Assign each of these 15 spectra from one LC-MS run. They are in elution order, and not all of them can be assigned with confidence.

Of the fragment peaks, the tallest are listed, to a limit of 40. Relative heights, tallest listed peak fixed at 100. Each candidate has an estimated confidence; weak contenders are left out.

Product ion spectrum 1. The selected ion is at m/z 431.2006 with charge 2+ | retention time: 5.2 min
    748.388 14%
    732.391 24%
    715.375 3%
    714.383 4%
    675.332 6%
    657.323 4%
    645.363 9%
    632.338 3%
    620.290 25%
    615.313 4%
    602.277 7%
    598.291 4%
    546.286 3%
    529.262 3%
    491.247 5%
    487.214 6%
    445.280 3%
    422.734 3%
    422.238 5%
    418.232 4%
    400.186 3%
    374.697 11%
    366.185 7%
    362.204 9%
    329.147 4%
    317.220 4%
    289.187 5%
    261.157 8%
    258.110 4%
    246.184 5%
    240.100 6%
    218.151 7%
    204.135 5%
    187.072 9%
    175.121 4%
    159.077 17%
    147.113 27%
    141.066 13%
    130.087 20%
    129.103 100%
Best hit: GEEQEAAK (0.98)
Interpreted peaks:
    748.388 14% ?
    732.391 24% ?
    715.375 3% ?
    714.383 4% ?
    675.332 6% y6
    657.323 4% y6-H2O
    645.363 9% ?
    632.338 3% ?
    620.290 25% ?
    615.313 4% ?
    602.277 7% ?
    598.291 4% ?
    546.286 3% y5
    529.262 3% y5-NH3
    491.247 5% ?
    487.214 6% ?
    445.280 3% ?
    422.734 3% ?
    422.238 5% ?
    418.232 4% y4
    400.186 3% int QEAA
    374.697 11% ?
    366.185 7% ?
    362.204 9% ?
    329.147 4% int QEA
    317.220 4% ?
    289.187 5% y3
    261.157 8% ?
    258.110 4% ?
    246.184 5% ?
    240.100 6% ?
    218.151 7% y2
    204.135 5% ?
    187.072 9% b2
    175.121 4% ?
    159.077 17% a2
    147.113 27% y1
    141.066 13% ?
    130.087 20% y1-NH3
    129.103 100% y1-H2O
Likely co-fragmented peptide: KSAEQAVK, charge 2, m/z 430.75; its peaks: 317.220 y3, 445.280 y4, 615.313 b6, 645.363 y6, 714.383 b7, 732.391 y7

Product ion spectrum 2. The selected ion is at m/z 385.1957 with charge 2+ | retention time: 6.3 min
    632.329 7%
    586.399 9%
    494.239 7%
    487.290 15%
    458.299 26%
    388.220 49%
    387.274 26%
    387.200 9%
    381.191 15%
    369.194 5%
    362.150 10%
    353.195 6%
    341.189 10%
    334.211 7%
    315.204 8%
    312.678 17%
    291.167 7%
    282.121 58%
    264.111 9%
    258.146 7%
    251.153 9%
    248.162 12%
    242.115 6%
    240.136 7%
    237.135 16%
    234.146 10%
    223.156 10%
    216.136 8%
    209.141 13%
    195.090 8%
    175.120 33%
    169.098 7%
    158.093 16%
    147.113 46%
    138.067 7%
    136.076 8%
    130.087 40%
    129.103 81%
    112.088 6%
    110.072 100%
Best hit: HLDGAEK (0.50); or something unlisted (0.50)
Interpreted peaks:
    632.329 7% y6
    586.399 9% ?
    494.239 7% b5
    487.290 15% ?
    458.299 26% ?
    388.220 49% ?
    387.274 26% ?
    387.200 9% ?
    381.191 15% ?
    369.194 5% ?
    362.150 10% ?
    353.195 6% ?
    341.189 10% ?
    334.211 7% ?
    315.204 8% ?
    312.678 17% ?
    291.167 7% ?
    282.121 58% ?
    264.111 9% ?
    258.146 7% y2-H2O
    251.153 9% b2
    248.162 12% ?
    242.115 6% ?
    240.136 7% ?
    237.135 16% ?
    234.146 10% ?
    223.156 10% a2
    216.136 8% ?
    209.141 13% ?
    195.090 8% ?
    175.120 33% ?
    169.098 7% ?
    158.093 16% ?
    147.113 46% y1
    138.067 7% ?
    136.076 8% ?
    130.087 40% y1-NH3
    129.103 81% y1-H2O
    112.088 6% ?
    110.072 100% imm(H)

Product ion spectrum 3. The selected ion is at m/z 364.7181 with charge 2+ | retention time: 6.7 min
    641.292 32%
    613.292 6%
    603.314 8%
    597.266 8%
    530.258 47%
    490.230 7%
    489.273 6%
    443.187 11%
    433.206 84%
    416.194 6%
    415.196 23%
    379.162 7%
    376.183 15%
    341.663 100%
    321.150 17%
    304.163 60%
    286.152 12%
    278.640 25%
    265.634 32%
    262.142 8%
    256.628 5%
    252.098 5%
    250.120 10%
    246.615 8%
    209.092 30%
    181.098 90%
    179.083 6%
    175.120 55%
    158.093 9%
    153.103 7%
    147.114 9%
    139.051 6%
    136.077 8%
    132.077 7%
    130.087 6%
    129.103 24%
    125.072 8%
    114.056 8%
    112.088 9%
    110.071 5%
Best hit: no peptide assigned

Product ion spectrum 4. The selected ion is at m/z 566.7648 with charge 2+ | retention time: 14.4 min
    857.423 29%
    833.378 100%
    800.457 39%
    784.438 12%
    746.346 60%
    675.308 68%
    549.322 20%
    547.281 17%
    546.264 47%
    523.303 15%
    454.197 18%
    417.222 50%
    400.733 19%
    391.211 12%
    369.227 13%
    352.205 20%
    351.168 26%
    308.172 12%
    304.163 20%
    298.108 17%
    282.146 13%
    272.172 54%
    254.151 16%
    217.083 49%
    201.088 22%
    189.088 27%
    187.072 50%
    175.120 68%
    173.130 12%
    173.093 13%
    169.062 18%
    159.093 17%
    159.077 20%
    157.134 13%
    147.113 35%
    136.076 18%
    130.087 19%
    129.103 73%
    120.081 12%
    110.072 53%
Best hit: no peptide assigned

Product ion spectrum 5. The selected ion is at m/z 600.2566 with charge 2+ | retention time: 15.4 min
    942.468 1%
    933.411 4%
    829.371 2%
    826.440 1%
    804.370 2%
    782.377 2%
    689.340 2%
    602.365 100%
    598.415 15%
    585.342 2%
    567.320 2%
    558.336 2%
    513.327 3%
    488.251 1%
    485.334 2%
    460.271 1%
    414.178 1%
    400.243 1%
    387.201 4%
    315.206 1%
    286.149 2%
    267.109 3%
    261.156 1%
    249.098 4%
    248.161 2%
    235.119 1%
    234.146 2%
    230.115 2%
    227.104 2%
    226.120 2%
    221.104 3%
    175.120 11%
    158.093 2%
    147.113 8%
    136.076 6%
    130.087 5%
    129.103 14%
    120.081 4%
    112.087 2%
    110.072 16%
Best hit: EHEDNDWVR (0.90)
Interpreted peaks:
    942.468 1% ?
    933.411 4% y7
    829.371 2% ?
    826.440 1% ?
    804.370 2% y6
    782.377 2% ?
    689.340 2% y5
    602.365 100% ?
    598.415 15% ?
    585.342 2% ?
    567.320 2% ?
    558.336 2% ?
    513.327 3% ?
    488.251 1% ?
    485.334 2% ?
    460.271 1% y3
    414.178 1% ?
    400.243 1% ?
    387.201 4% ?
    315.206 1% ?
    286.149 2% ?
    267.109 3% b2
    261.156 1% ?
    249.098 4% b2-H2O
    248.161 2% ?
    235.119 1% ?
    234.146 2% ?
    230.115 2% ?
    227.104 2% ?
    226.120 2% ?
    221.104 3% ?
    175.120 11% y1
    158.093 2% y1-NH3
    147.113 8% ?
    136.076 6% ?
    130.087 5% ?
    129.103 14% ?
    120.081 4% ?
    112.087 2% imm(R-NH3)
    110.072 16% imm(H)

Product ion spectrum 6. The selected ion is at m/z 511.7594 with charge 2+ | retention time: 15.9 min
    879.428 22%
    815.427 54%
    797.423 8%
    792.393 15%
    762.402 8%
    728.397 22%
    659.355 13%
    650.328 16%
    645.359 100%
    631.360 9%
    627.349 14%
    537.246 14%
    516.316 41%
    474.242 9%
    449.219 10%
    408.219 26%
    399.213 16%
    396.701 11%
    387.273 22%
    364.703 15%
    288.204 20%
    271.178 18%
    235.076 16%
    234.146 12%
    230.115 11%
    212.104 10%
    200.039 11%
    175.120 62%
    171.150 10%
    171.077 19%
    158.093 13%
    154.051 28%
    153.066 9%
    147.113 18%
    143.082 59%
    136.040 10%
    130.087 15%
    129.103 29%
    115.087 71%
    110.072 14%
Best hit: unassigned
Some peaks fit a peptide that may have been co-isolated: AASM(ox)EEVLR, charge 2, m/z 511.25; its peaks: 143.082 b2, 175.120 y1, 230.115 b3, 288.204 y2, 387.273 y3, 516.316 y4, 645.359 y5, 792.393 y6, 879.428 y7

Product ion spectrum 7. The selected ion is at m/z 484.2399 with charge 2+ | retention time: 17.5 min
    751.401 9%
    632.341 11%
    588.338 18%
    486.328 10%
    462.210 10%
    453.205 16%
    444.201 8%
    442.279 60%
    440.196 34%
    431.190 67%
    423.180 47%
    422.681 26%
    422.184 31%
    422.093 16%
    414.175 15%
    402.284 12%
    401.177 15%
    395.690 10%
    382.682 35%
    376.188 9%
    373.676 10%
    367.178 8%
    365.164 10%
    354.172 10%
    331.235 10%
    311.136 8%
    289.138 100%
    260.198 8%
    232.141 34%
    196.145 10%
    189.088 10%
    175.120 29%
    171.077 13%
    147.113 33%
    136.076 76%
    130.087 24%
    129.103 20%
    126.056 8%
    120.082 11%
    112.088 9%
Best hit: ESYEQALK (0.90)
Interpreted peaks:
    751.401 9% y6
    632.341 11% ?
    588.338 18% y5
    486.328 10% ?
    462.210 10% ?
    453.205 16% ?
    444.201 8% ?
    442.279 60% ?
    440.196 34% ?
    431.190 67% ?
    423.180 47% ?
    422.681 26% ?
    422.184 31% ?
    422.093 16% ?
    414.175 15% ?
    402.284 12% ?
    401.177 15% ?
    395.690 10% ?
    382.682 35% ?
    376.188 9% ?
    373.676 10% ?
    367.178 8% ?
    365.164 10% ?
    354.172 10% ?
    331.235 10% y3
    311.136 8% ?
    289.138 100% ?
    260.198 8% y2
    232.141 34% ?
    196.145 10% ?
    189.088 10% a2
    175.120 29% ?
    171.077 13% ?
    147.113 33% y1
    136.076 76% imm(Y)
    130.087 24% y1-NH3
    129.103 20% y1-H2O
    126.056 8% ?
    120.082 11% ?
    112.088 9% ?

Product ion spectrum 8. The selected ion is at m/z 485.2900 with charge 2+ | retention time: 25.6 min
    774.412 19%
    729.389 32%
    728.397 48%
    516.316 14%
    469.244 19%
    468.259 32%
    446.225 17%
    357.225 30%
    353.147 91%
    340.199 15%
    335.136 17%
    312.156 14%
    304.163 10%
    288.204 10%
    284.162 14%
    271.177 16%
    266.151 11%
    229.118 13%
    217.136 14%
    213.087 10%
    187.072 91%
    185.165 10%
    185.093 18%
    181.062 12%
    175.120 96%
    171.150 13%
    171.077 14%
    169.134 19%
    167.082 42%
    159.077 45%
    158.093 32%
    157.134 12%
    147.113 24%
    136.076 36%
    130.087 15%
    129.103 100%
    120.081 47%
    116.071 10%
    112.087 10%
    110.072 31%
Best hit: KLPDIEVR (0.65); or something unlisted (0.35)
Interpreted peaks:
    774.412 19% ?
    729.389 32% ?
    728.397 48% y6
    516.316 14% y4
    469.244 19% ?
    468.259 32% ?
    446.225 17% ?
    357.225 30% ?
    353.147 91% ?
    340.199 15% ?
    335.136 17% ?
    312.156 14% ?
    304.163 10% ?
    288.204 10% ?
    284.162 14% ?
    271.177 16% ?
    266.151 11% ?
    229.118 13% ?
    217.136 14% ?
    213.087 10% ?
    187.072 91% ?
    185.165 10% ?
    185.093 18% ?
    181.062 12% ?
    175.120 96% y1
    171.150 13% ?
    171.077 14% ?
    169.134 19% ?
    167.082 42% ?
    159.077 45% ?
    158.093 32% y1-NH3
    157.134 12% ?
    147.113 24% ?
    136.076 36% ?
    130.087 15% ?
    129.103 100% ?
    120.081 47% ?
    116.071 10% ?
    112.087 10% imm(R-NH3)
    110.072 31% ?

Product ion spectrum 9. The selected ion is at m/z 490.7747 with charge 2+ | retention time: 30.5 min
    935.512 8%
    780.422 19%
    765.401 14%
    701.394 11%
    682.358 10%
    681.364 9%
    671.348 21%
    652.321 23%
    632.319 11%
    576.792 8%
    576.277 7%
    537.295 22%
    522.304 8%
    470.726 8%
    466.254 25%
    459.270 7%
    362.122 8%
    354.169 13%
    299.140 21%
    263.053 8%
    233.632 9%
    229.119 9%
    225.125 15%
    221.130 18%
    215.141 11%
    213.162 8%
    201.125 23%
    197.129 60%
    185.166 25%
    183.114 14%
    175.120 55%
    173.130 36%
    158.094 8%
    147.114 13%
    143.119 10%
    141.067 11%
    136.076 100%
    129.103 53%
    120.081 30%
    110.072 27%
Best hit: SIVYETLR (0.50); or something unlisted (0.50)
Interpreted peaks:
    935.512 8% ?
    780.422 19% y6
    765.401 14% ?
    701.394 11% ?
    682.358 10% ?
    681.364 9% y5
    671.348 21% ?
    652.321 23% ?
    632.319 11% ?
    576.792 8% ?
    576.277 7% ?
    537.295 22% ?
    522.304 8% ?
    470.726 8% ?
    466.254 25% ?
    459.270 7% ?
    362.122 8% ?
    354.169 13% ?
    299.140 21% ?
    263.053 8% ?
    233.632 9% ?
    229.119 9% ?
    225.125 15% ?
    221.130 18% ?
    215.141 11% ?
    213.162 8% ?
    201.125 23% b2
    197.129 60% ?
    185.166 25% ?
    183.114 14% b2-H2O
    175.120 55% y1
    173.130 36% a2
    158.094 8% y1-NH3
    147.114 13% ?
    143.119 10% ?
    141.067 11% ?
    136.076 100% imm(Y)
    129.103 53% ?
    120.081 30% ?
    110.072 27% ?

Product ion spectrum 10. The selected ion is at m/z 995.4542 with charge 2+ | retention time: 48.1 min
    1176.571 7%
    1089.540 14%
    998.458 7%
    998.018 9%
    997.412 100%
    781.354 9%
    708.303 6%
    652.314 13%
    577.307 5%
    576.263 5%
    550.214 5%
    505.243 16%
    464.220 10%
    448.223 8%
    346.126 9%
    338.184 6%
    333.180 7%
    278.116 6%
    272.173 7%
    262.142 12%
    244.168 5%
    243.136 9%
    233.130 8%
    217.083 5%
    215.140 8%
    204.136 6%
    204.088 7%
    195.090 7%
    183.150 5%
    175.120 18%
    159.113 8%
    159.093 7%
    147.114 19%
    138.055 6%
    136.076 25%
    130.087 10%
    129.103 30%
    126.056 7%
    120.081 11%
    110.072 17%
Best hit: KGPYTFEDMTLMGEDAGK (0.60); or LEYNYNSHNVYIM(ox)ADK (0.10); or something unlisted (0.30)
The evidence is split between these peptides.
Interpreted peaks, assuming the first:
    1176.571 7% ?
    1089.540 14% ?
    998.458 7% ?
    998.018 9% ?
    997.412 100% ?
    781.354 9% ?
    708.303 6% ?
    652.314 13% ?
    577.307 5% ?
    576.263 5% y6
    550.214 5% ?
    505.243 16% ?
    464.220 10% ?
    448.223 8% ?
    346.126 9% ?
    338.184 6% ?
    333.180 7% ?
    278.116 6% ?
    272.173 7% ?
    262.142 12% ?
    244.168 5% ?
    243.136 9% ?
    233.130 8% ?
    217.083 5% ?
    215.140 8% ?
    204.136 6% y2
    204.088 7% ?
    195.090 7% ?
    183.150 5% ?
    175.120 18% ?
    159.113 8% ?
    159.093 7% ?
    147.114 19% y1
    138.055 6% ?
    136.076 25% imm(Y)
    130.087 10% y1-NH3
    129.103 30% y1-H2O
    126.056 7% ?
    120.081 11% imm(F)
    110.072 17% ?

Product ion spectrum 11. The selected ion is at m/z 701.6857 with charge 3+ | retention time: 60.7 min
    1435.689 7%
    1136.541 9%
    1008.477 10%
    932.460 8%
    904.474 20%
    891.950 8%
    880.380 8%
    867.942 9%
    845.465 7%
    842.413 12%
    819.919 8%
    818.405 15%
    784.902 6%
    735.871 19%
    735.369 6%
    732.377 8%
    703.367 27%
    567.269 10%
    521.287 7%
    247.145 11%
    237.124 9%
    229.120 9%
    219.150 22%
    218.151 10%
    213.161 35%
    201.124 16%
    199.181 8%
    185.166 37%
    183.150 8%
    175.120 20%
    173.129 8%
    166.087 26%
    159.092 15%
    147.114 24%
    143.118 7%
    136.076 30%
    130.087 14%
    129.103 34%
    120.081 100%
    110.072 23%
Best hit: QLQLEGYLNFDNLEHAAK (0.50); or something unlisted (0.50)
Interpreted peaks:
    1435.689 7% b12
    1136.541 9% ?
    1008.477 10% ?
    932.460 8% ?
    904.474 20% ?
    891.950 8% ?
    880.380 8% ?
    867.942 9% ?
    845.465 7% ?
    842.413 12% ?
    819.919 8% ?
    818.405 15% ?
    784.902 6% ?
    735.871 19% ?
    735.369 6% ?
    732.377 8% ?
    703.367 27% ?
    567.269 10% ?
    521.287 7% ?
    247.145 11% ?
    237.124 9% ?
    229.120 9% ?
    219.150 22% ?
    218.151 10% y2
    213.161 35% ?
    201.124 16% y2-NH3
    199.181 8% ?
    185.166 37% ?
    183.150 8% ?
    175.120 20% ?
    173.129 8% ?
    166.087 26% ?
    159.092 15% ?
    147.114 24% y1
    143.118 7% ?
    136.076 30% imm(Y)
    130.087 14% y1-NH3
    129.103 34% y1-H2O
    120.081 100% imm(F)
    110.072 23% imm(H)

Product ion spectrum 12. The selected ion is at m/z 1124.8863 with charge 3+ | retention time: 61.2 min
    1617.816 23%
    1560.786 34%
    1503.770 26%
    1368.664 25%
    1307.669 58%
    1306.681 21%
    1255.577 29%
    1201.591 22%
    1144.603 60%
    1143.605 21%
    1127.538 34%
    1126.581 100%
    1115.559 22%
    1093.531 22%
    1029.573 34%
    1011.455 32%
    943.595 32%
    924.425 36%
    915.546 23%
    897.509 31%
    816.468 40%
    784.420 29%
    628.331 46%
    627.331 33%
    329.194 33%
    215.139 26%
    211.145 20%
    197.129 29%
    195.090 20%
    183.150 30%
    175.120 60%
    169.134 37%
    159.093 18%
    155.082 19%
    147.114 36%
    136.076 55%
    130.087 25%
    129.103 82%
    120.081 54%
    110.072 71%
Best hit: none found

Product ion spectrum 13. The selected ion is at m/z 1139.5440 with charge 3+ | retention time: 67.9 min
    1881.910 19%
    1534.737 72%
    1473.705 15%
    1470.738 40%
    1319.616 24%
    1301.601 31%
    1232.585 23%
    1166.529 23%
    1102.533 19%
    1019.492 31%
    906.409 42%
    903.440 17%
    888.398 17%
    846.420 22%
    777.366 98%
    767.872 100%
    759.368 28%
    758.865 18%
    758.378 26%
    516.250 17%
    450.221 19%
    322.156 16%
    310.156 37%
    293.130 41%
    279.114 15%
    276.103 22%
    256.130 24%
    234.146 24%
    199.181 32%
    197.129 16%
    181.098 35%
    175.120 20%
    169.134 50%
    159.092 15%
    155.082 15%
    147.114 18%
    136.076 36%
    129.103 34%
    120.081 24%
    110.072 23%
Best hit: no reliable match

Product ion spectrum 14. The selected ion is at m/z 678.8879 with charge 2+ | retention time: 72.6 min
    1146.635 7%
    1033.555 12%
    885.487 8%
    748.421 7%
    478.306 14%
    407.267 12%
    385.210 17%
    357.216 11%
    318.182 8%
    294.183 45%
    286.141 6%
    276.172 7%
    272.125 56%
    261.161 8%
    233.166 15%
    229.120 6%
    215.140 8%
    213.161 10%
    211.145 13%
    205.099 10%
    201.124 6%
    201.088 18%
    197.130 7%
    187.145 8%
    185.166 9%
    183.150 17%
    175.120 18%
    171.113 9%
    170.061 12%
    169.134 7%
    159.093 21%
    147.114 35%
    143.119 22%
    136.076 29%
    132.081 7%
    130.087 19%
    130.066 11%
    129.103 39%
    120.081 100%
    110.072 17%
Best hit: LPLAEYVPWLR (0.45); or something unlisted (0.55)
Interpreted peaks:
    1146.635 7% y9
    1033.555 12% y8
    885.487 8% ?
    748.421 7% ?
    478.306 14% ?
    407.267 12% ?
    385.210 17% ?
    357.216 11% ?
    318.182 8% ?
    294.183 45% ?
    286.141 6% ?
    276.172 7% ?
    272.125 56% ?
    261.161 8% ?
    233.166 15% ?
    229.120 6% ?
    215.140 8% ?
    213.161 10% ?
    211.145 13% b2
    205.099 10% ?
    201.124 6% ?
    201.088 18% ?
    197.130 7% ?
    187.145 8% ?
    185.166 9% ?
    183.150 17% a2
    175.120 18% y1
    171.113 9% ?
    170.061 12% ?
    169.134 7% ?
    159.093 21% imm(W)
    147.114 35% ?
    143.119 22% ?
    136.076 29% imm(Y)
    132.081 7% ?
    130.087 19% ?
    130.066 11% ?
    129.103 39% ?
    120.081 100% ?
    110.072 17% ?

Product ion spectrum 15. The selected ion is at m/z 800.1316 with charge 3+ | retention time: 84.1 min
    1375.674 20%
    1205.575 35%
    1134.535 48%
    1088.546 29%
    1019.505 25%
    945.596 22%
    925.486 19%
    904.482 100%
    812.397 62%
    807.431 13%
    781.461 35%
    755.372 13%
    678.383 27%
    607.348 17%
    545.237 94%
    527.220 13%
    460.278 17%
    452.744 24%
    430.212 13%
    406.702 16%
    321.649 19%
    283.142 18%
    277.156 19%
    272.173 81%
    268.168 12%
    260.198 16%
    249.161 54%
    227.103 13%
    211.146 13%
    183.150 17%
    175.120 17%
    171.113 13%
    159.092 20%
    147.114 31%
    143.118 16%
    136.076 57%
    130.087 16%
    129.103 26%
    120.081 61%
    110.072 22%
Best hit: LNVGVLHLVPSLEVFPLLADPR (0.30); or VVTLRQSLLNQTSRVALEEIK via the M+1 peak (0.20); or something unlisted (0.50)
The evidence is split between these peptides.
Interpreted peaks, assuming the first:
    1375.674 20% ?
    1205.575 35% ?
    1134.535 48% ?
    1088.546 29% ?
    1019.505 25% ?
    945.596 22% b9
    925.486 19% ?
    904.482 100% ?
    812.397 62% ?
    807.431 13% ?
    781.461 35% y7
    755.372 13% ?
    678.383 27% ?
    607.348 17% int PLLADP
    545.237 94% ?
    527.220 13% ?
    460.278 17% ?
    452.744 24% ?
    430.212 13% ?
    406.702 16% ?
    321.649 19% ?
    283.142 18% ?
    277.156 19% y5-H2O++
    272.173 81% y2
    268.168 12% ?
    260.198 16% ?
    249.161 54% ?
    227.103 13% ?
    211.146 13% ?
    183.150 17% ?
    175.120 17% y1
    171.113 13% ?
    159.092 20% ?
    147.114 31% ?
    143.118 16% ?
    136.076 57% ?
    130.087 16% ?
    129.103 26% ?
    120.081 61% imm(F)
    110.072 22% imm(H)

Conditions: enzyme=trypsin. Fragment ions were generated by HCD.